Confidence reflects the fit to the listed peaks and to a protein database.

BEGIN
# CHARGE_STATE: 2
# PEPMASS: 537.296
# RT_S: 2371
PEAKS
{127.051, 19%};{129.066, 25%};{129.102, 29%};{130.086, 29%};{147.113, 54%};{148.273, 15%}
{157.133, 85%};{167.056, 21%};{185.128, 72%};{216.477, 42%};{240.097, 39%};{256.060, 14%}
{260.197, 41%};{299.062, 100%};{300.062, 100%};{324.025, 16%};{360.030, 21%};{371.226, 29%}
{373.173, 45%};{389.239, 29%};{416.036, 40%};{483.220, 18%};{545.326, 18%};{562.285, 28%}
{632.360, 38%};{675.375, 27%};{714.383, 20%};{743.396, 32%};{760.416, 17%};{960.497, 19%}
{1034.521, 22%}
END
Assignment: LAEQSGVEIK 99%
Modifications: none; Intensity explained: 49%; Backbone bonds with an ion: 8 of 9; Source protein: Ankyrin repeat protein (KXV57_002731, A0A9P8N680); Species: Aspergillus fumigatus
Labelled peaks: 147.113 -> y1 | 260.197 -> y2 | 389.239 -> y3 | 545.326 -> y5 | 632.360 -> y6 | 760.416 -> y7 | 960.497 -> y9 | 185.128 -> b2 | 129.102 -> y1-H2O | 130.086 -> y1-NH3 | 371.226 -> y3-H2O | 743.396 -> y7-NH3 | 157.133 -> a2 | 373.173 -> int. SGVE

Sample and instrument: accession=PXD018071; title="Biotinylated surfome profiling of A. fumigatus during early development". Sampled organism(s): Aspergillus fumigatus CEA10. Peptides were produced with trypsin as the protease. Spectra were acquired on Q Exactive HF.